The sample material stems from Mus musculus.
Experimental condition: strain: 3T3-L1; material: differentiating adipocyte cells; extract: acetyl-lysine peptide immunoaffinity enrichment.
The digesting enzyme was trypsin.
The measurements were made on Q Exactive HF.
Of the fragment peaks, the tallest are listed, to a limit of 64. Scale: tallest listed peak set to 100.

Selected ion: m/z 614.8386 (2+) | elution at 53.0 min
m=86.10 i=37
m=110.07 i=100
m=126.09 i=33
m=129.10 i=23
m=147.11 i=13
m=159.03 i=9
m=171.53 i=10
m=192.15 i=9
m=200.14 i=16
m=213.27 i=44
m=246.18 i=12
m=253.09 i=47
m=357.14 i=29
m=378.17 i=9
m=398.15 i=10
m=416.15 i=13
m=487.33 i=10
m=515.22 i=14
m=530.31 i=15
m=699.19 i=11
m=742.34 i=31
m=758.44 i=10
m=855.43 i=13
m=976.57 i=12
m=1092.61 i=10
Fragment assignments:
- 86.10: imm L/I
- 110.07: imm H
- 129.10: y1-H2O
- 147.11: y1
- 246.18: y2
- 253.09: b2
- 378.17: int DYV
- 398.15: b3-H2O
- 416.15: b3
- 487.33: y4
- 515.22: b4
- 742.34: b6
- 855.43: b7
- 976.57: y8
Shortlist:
#1 HDYVLNIQVK (99%)
Molecular formula: C56H89N15O16 | Calculated mass: 1227.6612 Da | Bond coverage: 7 of 9 | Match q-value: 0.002 | Source protein: Carbonic anhydrase 5B, mitochondrial (Ca5b, Q9QZA0)